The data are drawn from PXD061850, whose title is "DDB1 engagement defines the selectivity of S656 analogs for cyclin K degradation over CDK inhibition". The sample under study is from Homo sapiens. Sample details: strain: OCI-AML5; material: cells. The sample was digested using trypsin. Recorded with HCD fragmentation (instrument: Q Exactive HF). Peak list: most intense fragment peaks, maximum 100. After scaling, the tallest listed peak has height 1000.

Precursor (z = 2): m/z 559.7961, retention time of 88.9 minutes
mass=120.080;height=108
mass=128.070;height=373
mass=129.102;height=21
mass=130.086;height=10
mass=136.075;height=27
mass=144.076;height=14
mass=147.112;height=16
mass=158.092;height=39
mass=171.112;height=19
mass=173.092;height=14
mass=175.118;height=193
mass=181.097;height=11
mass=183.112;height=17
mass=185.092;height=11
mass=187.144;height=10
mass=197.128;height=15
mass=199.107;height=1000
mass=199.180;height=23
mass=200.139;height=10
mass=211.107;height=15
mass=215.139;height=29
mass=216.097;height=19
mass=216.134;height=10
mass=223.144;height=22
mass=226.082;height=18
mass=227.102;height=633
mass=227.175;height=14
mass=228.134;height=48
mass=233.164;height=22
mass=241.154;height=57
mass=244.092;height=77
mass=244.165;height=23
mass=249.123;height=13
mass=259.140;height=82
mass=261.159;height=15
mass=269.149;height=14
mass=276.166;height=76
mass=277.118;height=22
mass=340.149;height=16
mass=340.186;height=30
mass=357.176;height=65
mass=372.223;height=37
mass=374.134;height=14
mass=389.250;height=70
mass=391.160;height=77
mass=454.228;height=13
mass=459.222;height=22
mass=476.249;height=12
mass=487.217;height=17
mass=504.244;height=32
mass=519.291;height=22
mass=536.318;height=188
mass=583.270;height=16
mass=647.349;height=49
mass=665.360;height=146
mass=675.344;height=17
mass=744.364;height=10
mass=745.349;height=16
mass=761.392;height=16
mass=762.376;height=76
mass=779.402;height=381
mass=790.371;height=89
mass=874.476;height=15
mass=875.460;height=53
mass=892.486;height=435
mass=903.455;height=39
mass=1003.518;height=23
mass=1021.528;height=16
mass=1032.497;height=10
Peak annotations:
| m/z | ion |
|---|---|
| 175.12 | y1 |
| 276.17 | y2 |
| 389.25 | y3 |
| 536.32 | y4 |
| 665.36 | y5 |
| 779.40 | y6 |
| 892.49 | y7 |
| 1021.53 | y8 |
| 227.10 | b2 |
| 340.19 | b3 |
| 454.23 | b4 |
| 583.27 | b5 |
| 158.09 | y1-NH3 |
| 259.14 | y2-NH3 |
| 372.22 | y3-NH3 |
| 519.29 | y4-NH3 |
| 647.35 | y5-H2O |
| 761.39 | y6-H2O |
| 762.38 | y6-NH3 |
| 874.48 | y7-H2O |
| 875.46 | y7-NH3 |
| 1003.52 | y8-H2O |
| 199.11 | a2 |
| 187.14 | LT-CO internal |
| 197.13 | LT-H2O internal |
| 200.14 | LN-CO internal |
| 215.14 | LT internal |
| 216.10 | NE-CO internal |
| 226.08 | NE-H2O internal |
| 228.13 | LN internal |
| 233.16 | FL-CO internal |
| 244.09 | NE internal |
| 249.12 | EF-CO internal |
| 261.16 | FL internal |
| 277.12 | EF internal |
| 357.18 | ELN internal |
| 391.16 | NEF internal |
| 504.24 | LNEF internal |
| 120.08 | immonium F |
Suggested sequence: [+26.0157]-AELNEFLTR
Chance of being right: 0.85
Runners-up: another sequence or form, probability 0.15
PTMs: an acetaldehyde adduct on the N-terminus
Calculated monoisotopic mass: 1117.5768 Da
Precursor error: +0.8 ppm
Cleavages seen: 8 of 8
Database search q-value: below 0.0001
Source protein: Small ribosomal subunit protein uS3 (RPS3, P23396)
Residues: 19-27
Organism: Homo sapiens